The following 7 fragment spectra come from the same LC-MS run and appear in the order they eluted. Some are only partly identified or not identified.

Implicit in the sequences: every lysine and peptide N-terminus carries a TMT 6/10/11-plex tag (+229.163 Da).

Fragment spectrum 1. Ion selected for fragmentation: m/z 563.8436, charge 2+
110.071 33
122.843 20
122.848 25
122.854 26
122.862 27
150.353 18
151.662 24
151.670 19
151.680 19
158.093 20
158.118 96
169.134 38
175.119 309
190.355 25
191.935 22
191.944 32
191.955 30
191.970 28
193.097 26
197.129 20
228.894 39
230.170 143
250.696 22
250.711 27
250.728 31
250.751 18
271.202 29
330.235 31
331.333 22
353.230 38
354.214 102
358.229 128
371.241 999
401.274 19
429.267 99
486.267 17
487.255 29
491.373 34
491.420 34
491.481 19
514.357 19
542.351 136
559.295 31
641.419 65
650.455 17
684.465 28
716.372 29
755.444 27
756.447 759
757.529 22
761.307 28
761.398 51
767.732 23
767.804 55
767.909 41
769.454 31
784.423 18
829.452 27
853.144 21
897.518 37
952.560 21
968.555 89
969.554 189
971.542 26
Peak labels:
175.119	y1 +R
371.241	y3 +PV
486.267	y4 +D
769.454	y7 +ALV
358.229	b1 +Q
429.267	b2 +A
542.351	b3 +L
641.419	b4 +V
756.447	b5 +D
952.560	b7 +PV
158.093	y1-17
353.230	y3-18
354.214	y3-17
330.235	a1
401.274	a2
514.357	a3
169.134	PV-28 internal
197.129	PV internal
230.170	intact tag
Peptide call: QALVDPVR
Estimated probability: 0.80
Neutral mass: 1125.673 Da

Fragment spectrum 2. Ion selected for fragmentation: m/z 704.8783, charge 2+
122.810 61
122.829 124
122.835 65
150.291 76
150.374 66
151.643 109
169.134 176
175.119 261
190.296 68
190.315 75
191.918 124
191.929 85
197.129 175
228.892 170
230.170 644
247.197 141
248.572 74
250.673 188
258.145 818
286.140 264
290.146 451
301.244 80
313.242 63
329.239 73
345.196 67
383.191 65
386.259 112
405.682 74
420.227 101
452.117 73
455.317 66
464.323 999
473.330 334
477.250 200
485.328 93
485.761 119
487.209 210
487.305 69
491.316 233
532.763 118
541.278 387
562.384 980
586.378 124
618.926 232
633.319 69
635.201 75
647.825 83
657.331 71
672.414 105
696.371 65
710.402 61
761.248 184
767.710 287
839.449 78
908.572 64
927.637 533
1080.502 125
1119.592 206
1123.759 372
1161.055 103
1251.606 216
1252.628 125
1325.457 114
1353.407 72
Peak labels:
175.119	y1 +R
290.146	y2 +D
1080.502	y10
329.239	b1 +V
386.259	b2 +G
485.328	b3 +V
586.378	b4 +T
1119.592	b9
487.209	y4-17
301.244	a1
230.170	intact tag
Peptide call: VGVTMSTVDDR
Estimated probability: 0.55
Neutral mass: 1407.742 Da

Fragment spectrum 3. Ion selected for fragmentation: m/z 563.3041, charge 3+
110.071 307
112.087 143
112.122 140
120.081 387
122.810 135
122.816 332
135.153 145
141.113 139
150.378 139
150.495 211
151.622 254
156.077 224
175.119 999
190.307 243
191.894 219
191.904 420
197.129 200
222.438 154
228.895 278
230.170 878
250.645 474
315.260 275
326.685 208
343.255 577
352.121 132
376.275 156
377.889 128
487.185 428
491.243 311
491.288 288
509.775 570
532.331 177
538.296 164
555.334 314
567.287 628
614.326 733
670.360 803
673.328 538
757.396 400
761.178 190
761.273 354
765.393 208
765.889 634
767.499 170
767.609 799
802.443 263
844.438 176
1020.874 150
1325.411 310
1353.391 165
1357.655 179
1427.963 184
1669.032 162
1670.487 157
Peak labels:
175.119	y1 +R
614.326	y5
509.775	y8(2+) +FTR
567.287	y9(2+) +D
673.328	y11(2+) +PD
343.255	b1 +L
555.334	b3 +PD
670.360	b4 +D
757.396	b11(2+)
315.260	a1
112.087	imm R-17
120.081	imm F
230.170	intact tag
Peptide call: LPDDFTRPQVDR
Estimated probability: 0.80
Neutral mass: 1686.890 Da

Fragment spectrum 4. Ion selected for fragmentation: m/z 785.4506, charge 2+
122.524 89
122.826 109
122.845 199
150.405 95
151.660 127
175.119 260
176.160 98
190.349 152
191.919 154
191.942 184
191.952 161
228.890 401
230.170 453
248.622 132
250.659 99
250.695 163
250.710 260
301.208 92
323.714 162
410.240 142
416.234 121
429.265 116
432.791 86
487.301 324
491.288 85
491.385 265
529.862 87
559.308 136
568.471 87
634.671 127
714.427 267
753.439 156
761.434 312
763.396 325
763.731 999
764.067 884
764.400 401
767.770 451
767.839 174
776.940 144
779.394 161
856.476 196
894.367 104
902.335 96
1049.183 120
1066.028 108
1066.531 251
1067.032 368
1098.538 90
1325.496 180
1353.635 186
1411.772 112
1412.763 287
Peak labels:
175.119	y1 +R
487.301	y4 +QAI
714.427	y6 +LN
301.208	b1 +A
429.265	b2 +Q
856.476	b6
776.940	prec-17(2+)
230.170	intact tag
Peptide call: AQQLADLNQAIR
Estimated probability: 0.70
Neutral mass: 1568.887 Da

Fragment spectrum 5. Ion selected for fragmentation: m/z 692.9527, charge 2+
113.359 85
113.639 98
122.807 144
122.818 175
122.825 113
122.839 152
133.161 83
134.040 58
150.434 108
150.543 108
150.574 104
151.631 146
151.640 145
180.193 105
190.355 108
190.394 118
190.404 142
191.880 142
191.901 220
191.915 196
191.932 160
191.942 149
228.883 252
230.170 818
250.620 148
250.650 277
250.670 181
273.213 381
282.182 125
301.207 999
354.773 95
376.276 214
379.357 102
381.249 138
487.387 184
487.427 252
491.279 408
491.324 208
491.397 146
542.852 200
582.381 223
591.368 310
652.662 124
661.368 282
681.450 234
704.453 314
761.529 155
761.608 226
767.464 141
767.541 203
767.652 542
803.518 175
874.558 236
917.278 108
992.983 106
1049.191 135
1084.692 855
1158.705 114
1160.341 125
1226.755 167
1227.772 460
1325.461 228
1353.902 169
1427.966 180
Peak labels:
376.276	y1 +K
591.368	y3 +QS
704.453	y4 +I
803.518	y5 +V
874.558	y6 +A
1084.692	y8 +PL
542.852	y8(2+)
301.207	b1 +A
582.381	b4 +PLA
681.450	b5 +V
273.213	a1
282.182	PLA internal
381.249	PLAV internal
230.170	intact tag
Peptide call: APLAVIQSK
Estimated probability: 0.85
PTMs: only the fixed ones; Intensity explained: 38%; Backbone bonds with an ion: 6 of 8; Neutral mass: 1383.891 Da; Order taken from the database: P2-L3, Q7-S8

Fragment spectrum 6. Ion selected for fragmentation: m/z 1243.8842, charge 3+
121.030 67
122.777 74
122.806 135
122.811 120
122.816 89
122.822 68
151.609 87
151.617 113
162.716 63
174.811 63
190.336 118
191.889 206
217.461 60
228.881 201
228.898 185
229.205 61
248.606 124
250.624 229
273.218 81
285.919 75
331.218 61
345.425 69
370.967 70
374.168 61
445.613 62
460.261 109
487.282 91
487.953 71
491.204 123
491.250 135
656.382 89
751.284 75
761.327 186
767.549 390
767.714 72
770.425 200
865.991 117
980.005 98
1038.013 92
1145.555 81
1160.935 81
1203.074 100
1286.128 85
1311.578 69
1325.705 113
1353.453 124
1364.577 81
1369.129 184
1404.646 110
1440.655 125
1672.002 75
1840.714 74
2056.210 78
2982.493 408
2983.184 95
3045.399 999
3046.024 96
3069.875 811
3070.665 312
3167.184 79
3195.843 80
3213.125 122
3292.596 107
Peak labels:
331.218	b1 +T
460.261	b2 +E
656.382	b4 +PV
770.425	b5 +N
980.005	b13(2+)
1145.555	b16(2+) +DTD
1203.074	b17(2+) +D
Peptide call: TEPVNPEDLFKDDDTDDTDDAATTSGQDDE
Estimated probability: 0.90
PTMs: only the fixed ones; Intensity explained: 8%; Backbone bonds with an ion: 7 of 29; Neutral mass: 3728.631 Da; Order taken from the database: P3-V4, P6-D13, D14-D16, T18-E30

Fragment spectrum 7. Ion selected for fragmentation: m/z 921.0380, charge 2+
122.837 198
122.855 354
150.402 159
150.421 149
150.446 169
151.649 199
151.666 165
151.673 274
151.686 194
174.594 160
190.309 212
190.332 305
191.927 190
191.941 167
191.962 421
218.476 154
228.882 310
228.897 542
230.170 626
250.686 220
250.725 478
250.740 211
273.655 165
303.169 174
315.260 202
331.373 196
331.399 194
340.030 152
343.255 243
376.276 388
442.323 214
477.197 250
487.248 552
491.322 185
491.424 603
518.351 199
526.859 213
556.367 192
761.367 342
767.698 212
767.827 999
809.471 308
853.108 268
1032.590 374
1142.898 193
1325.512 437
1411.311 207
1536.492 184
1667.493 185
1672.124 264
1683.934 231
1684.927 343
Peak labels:
376.276	y1 +K
518.351	y3 +AA
809.471	y6 +GAY
343.255	b1 +I
442.323	b2 +V
556.367	b3 +N
1032.590	b7
315.260	a1
230.170	intact tag
Peptide call: IVNFTLDGAYAAK
Estimated probability: 0.65
Neutral mass: 1840.061 Da

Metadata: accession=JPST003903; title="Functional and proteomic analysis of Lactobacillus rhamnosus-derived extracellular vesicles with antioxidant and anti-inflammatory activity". The specimen is from Lacticaseibacillus rhamnosus. Sample conditions: strain: BS-Pro-8 (KCTC 15876BP); material: bacterial vesicles (extracellular vesicles and cell-derived vesicles, pooled); method: TMT 6-plex, nano-LC C18, Orbitrap Exploris 480; tmt channels: extracellular vesicles and cell-derived vesicles. Protease used: trypsin. The method of fragmentation was HCD.